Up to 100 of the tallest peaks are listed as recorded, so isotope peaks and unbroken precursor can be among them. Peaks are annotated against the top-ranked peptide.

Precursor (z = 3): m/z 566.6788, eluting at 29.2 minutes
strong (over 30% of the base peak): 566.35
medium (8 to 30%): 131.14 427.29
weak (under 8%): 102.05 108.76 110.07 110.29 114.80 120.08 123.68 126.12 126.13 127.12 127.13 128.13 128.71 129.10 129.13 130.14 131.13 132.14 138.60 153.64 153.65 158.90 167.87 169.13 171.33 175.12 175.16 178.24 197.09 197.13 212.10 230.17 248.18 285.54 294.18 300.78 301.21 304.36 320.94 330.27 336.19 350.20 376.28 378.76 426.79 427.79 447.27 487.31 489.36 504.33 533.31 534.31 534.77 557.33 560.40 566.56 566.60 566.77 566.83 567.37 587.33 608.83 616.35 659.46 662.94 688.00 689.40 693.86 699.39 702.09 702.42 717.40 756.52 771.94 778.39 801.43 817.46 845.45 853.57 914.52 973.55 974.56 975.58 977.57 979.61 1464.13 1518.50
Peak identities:
  427.29 y6++
  131.14 tag reporter
  126.13 tag reporter
  230.17 tag ion
  560.40 y3
  130.14 tag reporter
  845.45 b5
  853.57 y6
  129.13 tag reporter
  756.52 y5
  376.28 y1
  128.13 tag reporter
  378.76 y5++
  487.31 b2
  817.46 a5
  127.12 tag reporter
  489.36 y2
  659.46 y4
  717.40 b4
  197.13 internal-PV
  689.40 a4
  616.35 b3
  350.20 b4-H2O++
  427.79 y6++ iso1
  127.13 tag reporter
  169.13 internal-PV-CO
  699.39 b4-H2O
  330.27 a1
  294.18 internal-PPV
  132.14 tag reporter iso1
  131.13 tag reporter
  102.05 imm. E
  126.12 tag reporter
Suggested sequence: K[TMT6plex]EETQPPVALK[TMT6plex] - 0.90; or [TMT6plex]-KEETQPPVALK[TMT6plex] - 0.05
Modifications: a TMT 6/10/11-plex tag on K1 and a TMT 6/10/11-plex tag on K11
Formula: C71[13C]8H134N16[15N]2O22
Calculated mass: 1697.0129 Da
Precursor mass error: +1.0 ppm
Precursor neutral mass: 1697.015 Da
Order not fixed by the main ion series: K1-E2

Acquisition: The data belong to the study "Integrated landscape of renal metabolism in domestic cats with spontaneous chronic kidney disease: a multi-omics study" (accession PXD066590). Material from Felis catus was analysed. Experimental condition: material: kidney medulla. The digestion used trypsin. The spectra were recorded on Orbitrap Fusion Lumos.